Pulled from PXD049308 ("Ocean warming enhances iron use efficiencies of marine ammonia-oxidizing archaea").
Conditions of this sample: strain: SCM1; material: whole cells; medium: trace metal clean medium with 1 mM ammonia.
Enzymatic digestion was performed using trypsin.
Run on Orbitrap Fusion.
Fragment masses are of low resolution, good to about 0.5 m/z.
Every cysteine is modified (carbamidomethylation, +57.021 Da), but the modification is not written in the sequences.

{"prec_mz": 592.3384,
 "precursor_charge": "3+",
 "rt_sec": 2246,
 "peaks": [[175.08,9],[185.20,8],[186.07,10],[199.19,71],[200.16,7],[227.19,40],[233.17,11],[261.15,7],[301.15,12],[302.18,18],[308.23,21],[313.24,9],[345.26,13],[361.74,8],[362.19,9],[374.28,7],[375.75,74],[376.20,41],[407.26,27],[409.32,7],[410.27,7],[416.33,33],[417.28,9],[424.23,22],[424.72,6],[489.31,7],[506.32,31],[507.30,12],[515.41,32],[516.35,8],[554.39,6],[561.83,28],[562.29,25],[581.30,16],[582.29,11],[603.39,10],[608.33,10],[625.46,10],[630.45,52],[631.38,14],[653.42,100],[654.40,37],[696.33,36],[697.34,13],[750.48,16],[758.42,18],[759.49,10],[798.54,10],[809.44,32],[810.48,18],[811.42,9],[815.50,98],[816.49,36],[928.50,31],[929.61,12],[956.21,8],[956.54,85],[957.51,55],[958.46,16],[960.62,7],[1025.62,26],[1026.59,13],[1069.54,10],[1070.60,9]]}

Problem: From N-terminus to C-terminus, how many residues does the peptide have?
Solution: Its length is 17 residues.

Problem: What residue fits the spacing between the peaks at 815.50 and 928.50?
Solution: The peaks are 113.00 apart, matching leucine or isoleucine (L/I) with residue mass 113.08.

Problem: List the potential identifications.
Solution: AVHVVFPPLGQDVAGIR
Conf.: 0.99
Runners-up: n/a

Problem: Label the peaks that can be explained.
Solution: 175.08 -> y1 | 345.26 -> y3 | 416.33 -> y4 | 515.41 -> y5 | 630.45 -> y6 | 758.42 -> y7 | 815.50 -> y8 | 928.50 -> y9 | 1025.62 -> y10 | 561.83 -> y11++ | 308.23 -> b3 | 407.26 -> b4 | 506.32 -> b5 | 653.42 -> b6 | 750.48 -> b7 | 375.75 -> b7++ | 424.23 -> b8++ | 960.62 -> b9 | 489.31 -> b5-NH3 | 625.46 -> a6 | 417.28 -> y4 iso1 | 507.30 -> b5 iso1 | 516.35 -> y5 iso1 | 631.38 -> y6 iso1 | 654.40 -> b6 iso1 | 759.49 -> y7 iso1 | 816.49 -> y8 iso1 | 929.61 -> y9 iso1 | 1026.59 -> y10 iso1

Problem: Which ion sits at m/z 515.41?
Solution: m/z 515.41 is due to y5, that is, the last 5 residues (VAGIR), charge 1+.

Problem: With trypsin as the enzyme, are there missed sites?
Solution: No.

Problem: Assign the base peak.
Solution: Ion b6 is the peak at m/z 653.42: the first 6 residues (AVHVVF), charge 1+.

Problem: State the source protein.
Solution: Pyridoxal-5'-phosphate-dependent protein beta subunit (Nmar_1517, A9A4V9), residues 281 to 297.